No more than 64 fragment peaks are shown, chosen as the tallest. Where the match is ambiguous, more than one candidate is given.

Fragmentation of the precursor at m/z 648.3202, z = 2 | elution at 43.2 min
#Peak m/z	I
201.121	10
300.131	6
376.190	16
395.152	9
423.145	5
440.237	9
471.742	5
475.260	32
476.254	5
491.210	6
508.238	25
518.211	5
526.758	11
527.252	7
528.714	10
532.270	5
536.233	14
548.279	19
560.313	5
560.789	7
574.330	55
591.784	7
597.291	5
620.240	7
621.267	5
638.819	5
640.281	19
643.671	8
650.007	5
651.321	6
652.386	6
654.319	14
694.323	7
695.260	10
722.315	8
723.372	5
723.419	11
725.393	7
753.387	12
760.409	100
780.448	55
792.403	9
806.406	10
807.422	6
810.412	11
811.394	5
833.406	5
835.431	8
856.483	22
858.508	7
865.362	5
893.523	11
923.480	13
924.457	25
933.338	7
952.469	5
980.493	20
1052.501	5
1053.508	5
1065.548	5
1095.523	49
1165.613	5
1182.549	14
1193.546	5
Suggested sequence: LSDGYWVVSNR (near certain)
Modified residues: none | Formula: C58H86N16O18 | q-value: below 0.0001 | Protein match: Tripeptidyl-peptidase 1 (TPP1, O14773) | Position in protein: 455-465 | Cleavage: one end was not made by the enzyme | Order taken from the database: S9-R11
Fragment matches:
mz,ion
201.121,b2
376.190,y3
475.260,y4
508.238,a5
536.233,b5
574.330,y5
591.784,y10(2+)
694.323,a6
722.315,b6
760.409,y6
923.480,y7
980.493,y8
1095.523,y9
1182.549,y10

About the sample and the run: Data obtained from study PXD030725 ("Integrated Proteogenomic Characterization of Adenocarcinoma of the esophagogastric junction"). This one is from Homo sapiens. Sample conditions: material: esophagogastric junction tissue. Enzyme used for proteolysis: trypsin. Run on autoflex.